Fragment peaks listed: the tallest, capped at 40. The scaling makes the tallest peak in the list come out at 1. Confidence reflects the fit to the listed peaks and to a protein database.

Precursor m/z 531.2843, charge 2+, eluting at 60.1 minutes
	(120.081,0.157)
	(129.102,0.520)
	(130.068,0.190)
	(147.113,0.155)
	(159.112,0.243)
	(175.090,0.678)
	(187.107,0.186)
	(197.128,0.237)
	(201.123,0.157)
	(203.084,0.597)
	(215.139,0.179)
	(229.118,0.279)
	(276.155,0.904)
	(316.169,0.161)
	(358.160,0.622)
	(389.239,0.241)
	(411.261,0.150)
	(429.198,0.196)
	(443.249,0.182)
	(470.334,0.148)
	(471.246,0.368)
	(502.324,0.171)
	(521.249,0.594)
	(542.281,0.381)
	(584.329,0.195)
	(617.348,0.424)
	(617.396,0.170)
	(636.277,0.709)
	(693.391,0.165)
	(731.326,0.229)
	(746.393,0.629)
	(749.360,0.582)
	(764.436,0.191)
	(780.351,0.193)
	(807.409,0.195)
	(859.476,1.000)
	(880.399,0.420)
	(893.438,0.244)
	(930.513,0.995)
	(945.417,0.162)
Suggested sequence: MALEDLIKE, 90%
PTMs: none | Molecular formula: C46H80N10O16S | Cleavages seen: 7 of 8 | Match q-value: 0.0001 | Protein: Epimerase family protein SAV0769 (SAV0769, Q99VK8) | Position in protein: 292-300 | Taxon: Staphylococcus aureus | Stretches of unproven order: K8-E9
Peak annotations: 175.090 is a2, 201.123 is internal-DL-CO, 203.084 is b2, 229.118 is internal-DL, 276.155 is y2, 316.169 is b3, 358.160 is internal-LED, 389.239 is y3, 429.198 is internal-ALED, 471.246 is internal-LEDL, 502.324 is y4, 617.348 is y5, 746.393 is y6, 859.476 is y7, 930.513 is y8

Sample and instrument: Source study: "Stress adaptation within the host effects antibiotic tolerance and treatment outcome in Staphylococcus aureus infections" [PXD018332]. The specimen is from Staphylococcus aureus. The study asks how host-mediated stress (acidic pH, neutrophils, murine abscesses) and antibiotic treatment promote antibiotic-tolerant persisters in Staphylococcus aureus. Proteomics of insoluble protein fractions was used to link protein aggregation with dormancy and regrowth. Conditions of this sample: extract: insoluble protein fraction, trypsin digest. Proteins were digested with trypsin. Recorded on Q Exactive.